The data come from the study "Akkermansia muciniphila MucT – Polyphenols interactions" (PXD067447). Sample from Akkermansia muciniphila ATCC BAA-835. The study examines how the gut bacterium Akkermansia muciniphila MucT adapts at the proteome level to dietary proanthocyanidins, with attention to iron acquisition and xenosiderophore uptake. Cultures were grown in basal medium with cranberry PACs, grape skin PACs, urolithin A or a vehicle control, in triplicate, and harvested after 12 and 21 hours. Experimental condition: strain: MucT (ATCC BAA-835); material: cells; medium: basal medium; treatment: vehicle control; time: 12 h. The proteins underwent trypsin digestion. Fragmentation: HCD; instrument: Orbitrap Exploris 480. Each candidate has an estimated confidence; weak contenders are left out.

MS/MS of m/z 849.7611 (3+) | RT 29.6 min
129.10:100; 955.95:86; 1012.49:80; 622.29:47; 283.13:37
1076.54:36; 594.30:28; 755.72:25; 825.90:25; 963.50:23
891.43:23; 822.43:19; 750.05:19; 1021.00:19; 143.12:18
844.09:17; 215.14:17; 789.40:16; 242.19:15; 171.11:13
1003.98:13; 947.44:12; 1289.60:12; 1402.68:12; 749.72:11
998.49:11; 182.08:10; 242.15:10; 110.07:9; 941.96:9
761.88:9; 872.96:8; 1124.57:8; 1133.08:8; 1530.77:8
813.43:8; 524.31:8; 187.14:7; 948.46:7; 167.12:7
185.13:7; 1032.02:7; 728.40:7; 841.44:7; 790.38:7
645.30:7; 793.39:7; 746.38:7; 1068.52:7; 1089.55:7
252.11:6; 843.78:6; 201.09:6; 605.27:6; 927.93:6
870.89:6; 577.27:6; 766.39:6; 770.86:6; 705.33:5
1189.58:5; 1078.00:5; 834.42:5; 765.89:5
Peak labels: 110.07 [Imm-H] | 143.12 [a2+] | 171.11 [b2+] | 182.08 [y1+] | 185.13 [internal-LA] | 187.14 [internal-IT-CO] | 201.09 [internal-AE] | 215.14 [internal-IT] | 242.15 [b3+] | 242.19 [internal-LK] | 252.11 [internal-NH] | 283.13 [y2+] | 524.31 [y4+] | 594.30 [a6+] | 605.27 [b6-NH3+] | 622.29 [b6+] | 705.33 [b13++] | 761.88 [b14++] | 789.40 [y13-NH3++] | 790.38 [b8+] | 825.90 [b15++] | 844.09 [parent-NH3+++] | 891.43 [b16++] | 947.44 [b17-NH3++] | 955.95 [b17++] | 963.50 [y16++] | 1003.98 [b18-NH3++] | 1012.49 [b18++] | 1032.02 [y17++] | 1076.54 [b19++] | 1124.57 [b20-NH3++] | 1133.08 [b20++]
Sequence: GLAENHPAYERGNIQMELKITY, 99%
Mods: none
Formula: C112H175N31O35S
Monoisotopic mass: 2546.2588 Da
Precursor error: +1.1 ppm
Matched intensity: 62%
Backbone bonds with an ion: 14 of 21
Protein's organism: Akkermansia muciniphila
Neutral mass: 2546.261 Da
Order not fixed by the main ion series: G1-L2, E4-N5, P7-A8, Y9-N13